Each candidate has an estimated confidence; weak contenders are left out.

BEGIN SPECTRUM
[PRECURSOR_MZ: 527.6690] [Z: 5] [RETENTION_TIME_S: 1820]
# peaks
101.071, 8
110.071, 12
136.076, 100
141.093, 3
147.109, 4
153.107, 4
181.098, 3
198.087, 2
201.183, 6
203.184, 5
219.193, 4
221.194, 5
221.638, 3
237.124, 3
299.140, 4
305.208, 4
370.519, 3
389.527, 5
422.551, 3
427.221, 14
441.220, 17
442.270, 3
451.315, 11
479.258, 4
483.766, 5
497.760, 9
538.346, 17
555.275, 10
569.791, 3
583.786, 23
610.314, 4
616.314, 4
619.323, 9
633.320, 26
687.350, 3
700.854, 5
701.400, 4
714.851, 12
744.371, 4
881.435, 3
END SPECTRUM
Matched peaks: y1 at 451.315, y2 at 538.346, b1 at 479.258, b2 at 616.314, b3 at 687.350, b4 at 744.371, b5 at 881.435, b5++ at 441.220, b6++ at 497.760, immonium Q at 101.071, immonium H at 110.071, immonium Y at 136.076, whole tag at 305.208
First choice: [iTRAQ8plex]-C[Propionamide]HAGHLNGVYYQGGTYSK[iTRAQ8plex]
Posterior probability: 0.90
Formula: C103[13C]14H176N32[15N]2O33S
Precursor neutral mass: 2633.309 Da

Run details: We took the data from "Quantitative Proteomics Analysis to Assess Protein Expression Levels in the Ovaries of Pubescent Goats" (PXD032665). The sample was sourced from Capra hircus. The sample: strain: Anhui white goat; material: ovary; itraq mix: prepubertal and pubertal ovaries. Digestion was done with trypsin. Note that the instrument was Q Exactive HF.